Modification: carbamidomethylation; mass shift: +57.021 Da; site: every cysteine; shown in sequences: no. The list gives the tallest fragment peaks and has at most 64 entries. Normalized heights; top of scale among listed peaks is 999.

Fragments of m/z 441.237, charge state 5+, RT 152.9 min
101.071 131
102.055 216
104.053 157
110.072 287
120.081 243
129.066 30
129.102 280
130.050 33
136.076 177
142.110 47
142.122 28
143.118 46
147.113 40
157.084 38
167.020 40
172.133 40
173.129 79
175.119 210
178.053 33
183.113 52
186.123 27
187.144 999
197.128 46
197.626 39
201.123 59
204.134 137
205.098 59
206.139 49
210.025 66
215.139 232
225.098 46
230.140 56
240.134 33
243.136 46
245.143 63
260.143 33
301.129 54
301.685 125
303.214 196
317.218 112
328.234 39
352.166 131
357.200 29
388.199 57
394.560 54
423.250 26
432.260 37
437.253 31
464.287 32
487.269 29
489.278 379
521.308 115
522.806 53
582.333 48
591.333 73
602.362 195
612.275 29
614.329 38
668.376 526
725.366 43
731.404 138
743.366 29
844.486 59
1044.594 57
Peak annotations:
| m/z | ion |
|---|---|
| 175.119 | y1 +R |
| 303.214 | y2 +K |
| 432.260 | y3 +E |
| 489.278 | y4 +G |
| 245.143 | y4++ |
| 602.362 | y5 +L |
| 301.685 | y5++ |
| 731.404 | y6 +E |
| 844.486 | y7 +L |
| 522.806 | y9++ +SL |
| 591.333 | y10++ +H |
| 394.560 | y10+++ |
| 260.143 | b2 +MK |
| 388.199 | b3 +Q |
| 487.269 | b4 +V |
| 357.200 | y6-H2O++ |
| 582.333 | y10-H2O++ |
| 101.071 | imm(Q) |
| 102.055 | imm(E) |
| 104.053 | imm(M) |
| 110.072 | imm(H) |
| 136.076 | imm(Y) |
Best hit: MKQVEELYHSLLELGEKR
Confidence: confident, 99%
Modifications: none
Share of listed intensity explained: 40%
Bond coverage: 12 of 17
From protein: Spectrin alpha chain, non-erythrocytic 1 (SPTAN1, Q13813)
Position in protein: 1066-1083
Protein's organism: Homo sapiens

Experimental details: The biological source of the sample is Homo sapiens. Recorded for this sample: material: peripheral blood mononuclear cells; treatment: inflammatory stimulation plus dexamethasone; extract: nuclear proteins; method: Q Exactive LC-MS/MS. The proteins were cleaved with trypsin. Spectra were acquired by HCD fragmentation.